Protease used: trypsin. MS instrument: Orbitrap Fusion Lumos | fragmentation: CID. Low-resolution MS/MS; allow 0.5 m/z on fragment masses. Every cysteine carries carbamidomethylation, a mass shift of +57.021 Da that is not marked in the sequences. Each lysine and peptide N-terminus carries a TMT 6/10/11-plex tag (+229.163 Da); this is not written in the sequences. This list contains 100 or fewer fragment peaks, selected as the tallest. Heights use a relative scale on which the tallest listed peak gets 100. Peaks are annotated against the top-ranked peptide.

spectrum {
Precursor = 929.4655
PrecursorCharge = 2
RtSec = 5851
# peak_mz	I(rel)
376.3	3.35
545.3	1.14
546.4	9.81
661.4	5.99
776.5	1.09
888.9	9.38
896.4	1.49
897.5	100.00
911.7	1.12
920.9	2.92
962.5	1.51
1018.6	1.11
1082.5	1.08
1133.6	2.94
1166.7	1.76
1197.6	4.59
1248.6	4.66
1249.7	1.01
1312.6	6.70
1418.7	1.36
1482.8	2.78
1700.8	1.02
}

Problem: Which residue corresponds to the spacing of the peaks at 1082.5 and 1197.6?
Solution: The interval measures 115.1 and matches aspartate (D), residue mass 115.0.

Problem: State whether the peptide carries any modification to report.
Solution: Yes, specifically oxidation on M4.

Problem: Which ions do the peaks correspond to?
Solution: 546.4 [y3], 1312.6 [b9], 661.4 [y4], 1197.6 [b8], 376.3 [y1], 1482.8 [b11], 1166.7 [y8], 896.4 [b6], 545.3 [b3], 776.5 [y5], 1082.5 [b7]

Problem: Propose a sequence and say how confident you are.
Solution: NSNM(+15.99)GFWDDAVK
Match confidence: 99%

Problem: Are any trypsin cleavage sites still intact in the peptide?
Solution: There are none.

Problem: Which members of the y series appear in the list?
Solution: y1, y3, y4, y5 and y8.

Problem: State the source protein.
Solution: GRB10-interacting GYF protein 2 (GIGYF2, Q6Y7W6), residues 1073 to 1084.